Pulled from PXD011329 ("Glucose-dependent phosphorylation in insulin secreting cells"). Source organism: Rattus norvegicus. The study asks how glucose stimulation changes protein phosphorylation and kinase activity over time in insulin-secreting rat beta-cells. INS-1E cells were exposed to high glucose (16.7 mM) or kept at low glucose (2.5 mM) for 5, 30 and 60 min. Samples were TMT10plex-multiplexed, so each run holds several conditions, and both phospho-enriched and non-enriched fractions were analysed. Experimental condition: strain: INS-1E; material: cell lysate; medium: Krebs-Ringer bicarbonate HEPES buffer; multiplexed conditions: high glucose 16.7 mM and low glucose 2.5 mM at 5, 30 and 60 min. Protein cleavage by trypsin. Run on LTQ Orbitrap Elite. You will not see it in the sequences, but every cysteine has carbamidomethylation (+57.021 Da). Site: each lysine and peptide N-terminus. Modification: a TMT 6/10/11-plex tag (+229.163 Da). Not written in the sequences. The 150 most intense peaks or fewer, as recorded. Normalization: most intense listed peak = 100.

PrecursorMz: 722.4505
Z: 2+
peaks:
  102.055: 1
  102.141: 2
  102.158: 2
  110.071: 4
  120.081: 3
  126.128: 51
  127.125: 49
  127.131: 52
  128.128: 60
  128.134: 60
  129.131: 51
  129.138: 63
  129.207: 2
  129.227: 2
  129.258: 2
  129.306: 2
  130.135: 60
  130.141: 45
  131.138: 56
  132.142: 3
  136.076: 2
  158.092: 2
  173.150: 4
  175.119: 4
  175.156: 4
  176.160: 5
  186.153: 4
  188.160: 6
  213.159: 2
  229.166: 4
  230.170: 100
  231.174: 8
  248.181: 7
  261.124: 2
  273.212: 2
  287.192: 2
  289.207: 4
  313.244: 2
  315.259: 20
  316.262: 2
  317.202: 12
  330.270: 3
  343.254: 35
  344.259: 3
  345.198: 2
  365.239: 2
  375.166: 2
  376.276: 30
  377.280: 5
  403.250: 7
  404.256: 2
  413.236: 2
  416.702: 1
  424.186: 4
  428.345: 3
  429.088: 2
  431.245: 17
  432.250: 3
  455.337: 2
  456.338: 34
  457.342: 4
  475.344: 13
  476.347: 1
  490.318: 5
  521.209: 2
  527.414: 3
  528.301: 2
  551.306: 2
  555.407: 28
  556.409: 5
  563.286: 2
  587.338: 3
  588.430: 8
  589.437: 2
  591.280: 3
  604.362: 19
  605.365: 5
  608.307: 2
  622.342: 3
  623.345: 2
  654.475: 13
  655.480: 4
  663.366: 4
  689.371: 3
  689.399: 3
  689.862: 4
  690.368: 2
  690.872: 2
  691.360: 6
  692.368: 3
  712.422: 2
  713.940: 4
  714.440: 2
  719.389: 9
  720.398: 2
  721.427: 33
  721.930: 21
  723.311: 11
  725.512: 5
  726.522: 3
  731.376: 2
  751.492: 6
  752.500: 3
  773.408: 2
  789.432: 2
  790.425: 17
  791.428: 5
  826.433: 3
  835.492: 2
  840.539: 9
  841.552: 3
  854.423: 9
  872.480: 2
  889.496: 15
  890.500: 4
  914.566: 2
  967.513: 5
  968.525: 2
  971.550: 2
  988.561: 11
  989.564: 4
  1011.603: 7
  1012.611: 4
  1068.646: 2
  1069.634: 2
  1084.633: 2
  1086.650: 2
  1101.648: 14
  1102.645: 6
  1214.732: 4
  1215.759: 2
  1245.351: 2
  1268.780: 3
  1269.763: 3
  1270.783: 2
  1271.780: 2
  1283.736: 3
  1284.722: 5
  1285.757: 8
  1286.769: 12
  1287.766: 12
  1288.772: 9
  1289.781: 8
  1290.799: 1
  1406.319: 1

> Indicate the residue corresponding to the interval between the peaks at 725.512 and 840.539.
They sit 115.027 apart, and that matches aspartate (D) (residue mass 115.027).

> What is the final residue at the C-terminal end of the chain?
K, that is, lysine.

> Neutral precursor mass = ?
1442.886 Da, the result of (m/z minus 1.00728) times 2.

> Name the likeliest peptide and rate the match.
  ILVVADNNK (prob. 99%)

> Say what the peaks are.
y1	376.276
y2	490.318
y3	604.362
y4	719.389
y5	790.425
y6	889.496
y7	988.561
y8	1101.648
b1	343.254
b2	456.338
b3	555.407
b4	654.475
b5	725.512
b6	840.539
y3-NH3	587.338
a1	315.259
a2	428.345
a3	527.414
prec-NH3++	713.940
int LV	213.159
whole tag	230.170
tag reporter	126.128
tag reporter	127.125
tag reporter	127.131
tag reporter	128.128
tag reporter	128.134
tag reporter	129.131
tag reporter	129.138
tag reporter	130.135
tag reporter	130.141
tag reporter	131.138
tag reporter isotope	132.142
whole tag isotope	231.174
a1 isotope	316.262
b1 isotope	344.259
y1 isotope	377.280
b2 isotope	457.342
b3 isotope	556.409
y3 isotope	605.365
b4 isotope	655.480
prec-NH3++ isotope	714.440
y4 isotope	720.398
b5 isotope	726.522
y5 isotope	791.428
y6 isotope	890.500
y7 isotope	989.564
y8 isotope	1102.645

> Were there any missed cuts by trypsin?
None present.

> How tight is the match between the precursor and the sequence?
The deviation from the calculated m/z of 722.4504 is +0.1 ppm.

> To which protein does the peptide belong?
Plastin 1 (Pls1, A0A0G2QC04), residues 59 to 67.

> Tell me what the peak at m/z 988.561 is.
m/z 988.561 corresponds to y7, i.e. the last 7 residues (VVADNNK), charge 1+.